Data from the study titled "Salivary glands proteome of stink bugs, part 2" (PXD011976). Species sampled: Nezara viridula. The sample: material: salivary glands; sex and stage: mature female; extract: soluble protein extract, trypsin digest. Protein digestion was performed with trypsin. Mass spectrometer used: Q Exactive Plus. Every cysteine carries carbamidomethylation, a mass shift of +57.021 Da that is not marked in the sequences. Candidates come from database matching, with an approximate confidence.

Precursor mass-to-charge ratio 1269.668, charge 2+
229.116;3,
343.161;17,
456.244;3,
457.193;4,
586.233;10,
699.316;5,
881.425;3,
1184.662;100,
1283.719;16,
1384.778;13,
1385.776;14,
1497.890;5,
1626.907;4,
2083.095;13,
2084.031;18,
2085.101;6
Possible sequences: {"DINLPTEEELTVPEVNVSSAILR": "90%"}
Modifications: none
Chemical formula: C110H184N28O40
Calculated mass: 2537.3225 Da
Bond coverage: 7 of 22
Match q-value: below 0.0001
Protein match: NADH dehydrogenase [ubiquinone] 1 alpha subcomplex subunit 8 (NEZAVI_LOCUS10602, A0A9P0HGL6)
Order not shown by the fragments: D1-I2, P5-E8, E9-L10, P13-R23
Assigned peaks: 1184.662 = y11, 1283.719 = y12, 1384.778 = y13, 1626.907 = y15, 2083.095 = y19, 229.116 = b2, 343.161 = b3, 456.244 = b4, 457.193 = internal-PTEE, 586.233 = internal-PTEEE, 699.316 = internal-PTEEEL, 1385.776 = y13 iso1